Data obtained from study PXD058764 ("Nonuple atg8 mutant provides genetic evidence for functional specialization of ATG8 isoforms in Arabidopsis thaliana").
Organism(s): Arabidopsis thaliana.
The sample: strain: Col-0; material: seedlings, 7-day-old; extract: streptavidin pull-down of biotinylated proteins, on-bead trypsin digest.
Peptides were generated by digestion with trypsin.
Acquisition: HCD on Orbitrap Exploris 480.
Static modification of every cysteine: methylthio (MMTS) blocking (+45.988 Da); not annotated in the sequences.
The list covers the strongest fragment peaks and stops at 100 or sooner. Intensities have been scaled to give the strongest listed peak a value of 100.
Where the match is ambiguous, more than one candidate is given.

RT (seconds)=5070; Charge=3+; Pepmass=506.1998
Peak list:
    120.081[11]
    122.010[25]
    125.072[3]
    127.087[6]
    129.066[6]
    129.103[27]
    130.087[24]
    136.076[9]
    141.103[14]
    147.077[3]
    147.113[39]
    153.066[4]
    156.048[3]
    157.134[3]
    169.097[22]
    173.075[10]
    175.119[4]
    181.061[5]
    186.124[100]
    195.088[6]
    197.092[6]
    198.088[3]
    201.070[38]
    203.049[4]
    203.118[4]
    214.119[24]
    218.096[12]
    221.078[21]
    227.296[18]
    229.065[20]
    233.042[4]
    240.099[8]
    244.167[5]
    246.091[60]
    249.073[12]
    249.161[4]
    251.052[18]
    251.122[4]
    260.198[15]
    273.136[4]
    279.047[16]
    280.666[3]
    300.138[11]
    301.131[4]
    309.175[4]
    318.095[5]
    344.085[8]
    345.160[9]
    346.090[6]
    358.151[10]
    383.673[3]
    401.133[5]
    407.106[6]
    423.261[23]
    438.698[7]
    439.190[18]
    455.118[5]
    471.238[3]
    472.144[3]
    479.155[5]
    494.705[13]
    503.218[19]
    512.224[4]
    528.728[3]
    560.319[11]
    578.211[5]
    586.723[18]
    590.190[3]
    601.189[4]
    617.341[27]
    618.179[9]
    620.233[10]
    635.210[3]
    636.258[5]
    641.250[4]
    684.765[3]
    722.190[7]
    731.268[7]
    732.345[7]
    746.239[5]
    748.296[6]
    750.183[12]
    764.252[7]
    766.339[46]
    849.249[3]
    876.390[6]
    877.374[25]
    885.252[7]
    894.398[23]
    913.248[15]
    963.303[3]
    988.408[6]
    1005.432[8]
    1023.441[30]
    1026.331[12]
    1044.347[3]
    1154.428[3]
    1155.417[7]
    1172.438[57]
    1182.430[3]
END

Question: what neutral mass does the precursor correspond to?
It is 1515.578 Da, since (m/z − 1.00728) × 3 gives that value.

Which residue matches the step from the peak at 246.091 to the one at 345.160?
The gap amounts to 99.069; the matching residue is valine (V) at residue mass 99.068.

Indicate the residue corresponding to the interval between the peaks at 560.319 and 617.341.
The gap is 57.022, which matches glycine (G), residue mass 57.021.

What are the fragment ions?
147.113 is y(1) +K, 260.198 is y(2) +L, 423.261 is y(3) +Y, 560.319 is y(4) +H, 280.666 is y(4)++, 617.341 is y(5) +G, 309.175 is y(5)++, 766.339 is y(6) +C, 383.673 is y(6)++, 894.398 is y(7) +Q, 1023.441 is y(8) +E, 512.224 is y(8)++, 1172.438 is y(9) +C, 586.723 is y(9)++, 636.258 is y(10)++ +V, 246.091 is b(2) +MN, 345.160 is b(3) +V, 129.103 is y(1)-H2O, 130.087 is y(1)-NH3, 877.374 is y(7)-NH3, 439.190 is y(7)-NH3++, 1005.432 is y(8)-H2O, 503.218 is y(8)-H2O++, 1154.428 is y(9)-H2O, 1155.417 is y(9)-NH3, 578.211 is y(9)-NH3++, 684.765 is y(11)-NH3++, 229.065 is b(2)-NH3, 218.096 is a(2), 186.124 is internal NV-CO, 195.088 is internal GH, 214.119 is internal NV, 221.078 is internal VC-CO, 249.073 is internal VC, 251.052 is internal CE-CO, 273.136 is internal HY-CO, 279.047 is internal CE, 301.131 is internal HY, 344.085 is internal CGH, 358.151 is internal GHY, 407.106 is internal CEQ, 471.238 is internal GHYL, 472.144 is internal QCGH, 136.076 is immonium Y

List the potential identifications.
1. MNVCEQCGHYLK, probability 99%

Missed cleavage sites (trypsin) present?
No missed sites.

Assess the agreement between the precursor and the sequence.
The calculated m/z is 506.2006, so the error is -1.7 ppm.

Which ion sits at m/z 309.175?
m/z 309.175 is labelled y(5)++, which refers to the last 5 residues (GHYLK), charge 2+.